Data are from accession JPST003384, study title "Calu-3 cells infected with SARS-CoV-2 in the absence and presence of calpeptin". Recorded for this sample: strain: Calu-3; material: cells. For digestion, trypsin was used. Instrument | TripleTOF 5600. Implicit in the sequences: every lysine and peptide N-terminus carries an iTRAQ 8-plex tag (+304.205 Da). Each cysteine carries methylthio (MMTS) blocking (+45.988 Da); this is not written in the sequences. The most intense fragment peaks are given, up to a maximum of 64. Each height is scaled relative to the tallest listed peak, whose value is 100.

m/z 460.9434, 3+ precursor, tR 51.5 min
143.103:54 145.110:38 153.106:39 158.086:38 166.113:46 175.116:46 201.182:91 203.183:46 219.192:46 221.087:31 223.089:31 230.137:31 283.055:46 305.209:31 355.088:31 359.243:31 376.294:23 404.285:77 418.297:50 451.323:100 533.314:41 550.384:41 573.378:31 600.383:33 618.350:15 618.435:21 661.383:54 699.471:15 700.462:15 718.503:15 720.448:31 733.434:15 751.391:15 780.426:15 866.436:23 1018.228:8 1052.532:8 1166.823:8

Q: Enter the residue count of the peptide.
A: Residues: 9.

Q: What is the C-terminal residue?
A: Arginine, i.e. R.

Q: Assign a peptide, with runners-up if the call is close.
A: VEQFLTIAR (confidence 99%)

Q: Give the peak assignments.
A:
y(1) 175.116
y(3) 359.243
y(5) 573.378
y(6) 720.448
b(1) 404.285
b(3) 661.383
a(1) 376.294

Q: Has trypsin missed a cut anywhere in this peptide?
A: Zero missed sites.

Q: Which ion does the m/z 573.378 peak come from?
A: The peak at m/z 573.378 comes from y(5), that is, the last 5 residues (LTIAR), charge 1+.

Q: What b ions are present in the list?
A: b1 and b3.

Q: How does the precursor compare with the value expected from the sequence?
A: Theory gives m/z 460.9433; the error is then +0.3 ppm.